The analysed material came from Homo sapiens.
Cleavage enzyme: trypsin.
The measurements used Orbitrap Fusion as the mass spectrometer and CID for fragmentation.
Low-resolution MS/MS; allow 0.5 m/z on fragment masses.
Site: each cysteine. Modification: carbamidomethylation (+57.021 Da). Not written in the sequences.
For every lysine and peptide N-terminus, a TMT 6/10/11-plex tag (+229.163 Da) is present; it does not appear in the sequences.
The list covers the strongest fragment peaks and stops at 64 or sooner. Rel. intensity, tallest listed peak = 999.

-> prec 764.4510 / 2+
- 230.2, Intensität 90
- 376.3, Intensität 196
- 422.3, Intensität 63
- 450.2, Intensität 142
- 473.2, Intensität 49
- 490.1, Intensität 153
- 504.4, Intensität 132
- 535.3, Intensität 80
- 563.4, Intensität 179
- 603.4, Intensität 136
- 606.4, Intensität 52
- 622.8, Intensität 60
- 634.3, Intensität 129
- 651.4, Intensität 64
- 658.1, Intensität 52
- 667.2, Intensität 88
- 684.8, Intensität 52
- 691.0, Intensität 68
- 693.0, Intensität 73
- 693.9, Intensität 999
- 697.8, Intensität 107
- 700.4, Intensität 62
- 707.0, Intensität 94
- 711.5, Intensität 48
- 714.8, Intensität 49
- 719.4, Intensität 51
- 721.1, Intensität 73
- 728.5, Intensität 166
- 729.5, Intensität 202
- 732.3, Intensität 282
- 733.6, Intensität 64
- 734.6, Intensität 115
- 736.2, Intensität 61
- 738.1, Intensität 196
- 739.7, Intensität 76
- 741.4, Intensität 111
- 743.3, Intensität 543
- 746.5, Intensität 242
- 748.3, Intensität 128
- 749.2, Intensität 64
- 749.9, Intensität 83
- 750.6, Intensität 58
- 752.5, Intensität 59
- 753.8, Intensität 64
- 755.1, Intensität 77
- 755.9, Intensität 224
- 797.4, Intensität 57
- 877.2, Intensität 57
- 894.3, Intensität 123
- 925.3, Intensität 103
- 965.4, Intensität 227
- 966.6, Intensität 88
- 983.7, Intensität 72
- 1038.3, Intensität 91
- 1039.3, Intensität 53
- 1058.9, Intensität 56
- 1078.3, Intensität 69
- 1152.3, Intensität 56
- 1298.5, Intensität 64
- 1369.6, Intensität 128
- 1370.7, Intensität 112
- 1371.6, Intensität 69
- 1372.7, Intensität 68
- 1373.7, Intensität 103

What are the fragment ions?
376.3 y1, 490.1 y2, 603.4 y3, 894.3 y5, 965.4 y6, 450.2 b2, 563.4 b3, 634.3 b4, 925.3 b6, 1038.3 b7, 473.2 y2-NH3, 422.3 a2, 535.3 a3, 1039.3 b7 iso1

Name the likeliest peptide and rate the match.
{"GYIAQYLNK": "99%"}

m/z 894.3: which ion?
For m/z 894.3, the assignment is y5: the last 5 residues (QYLNK), charge 1+.

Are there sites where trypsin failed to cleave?
Missed sites: 0.

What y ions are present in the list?
y1, y2, y3, y5 and y6.

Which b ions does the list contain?
b2, b3, b4, b6 and b7.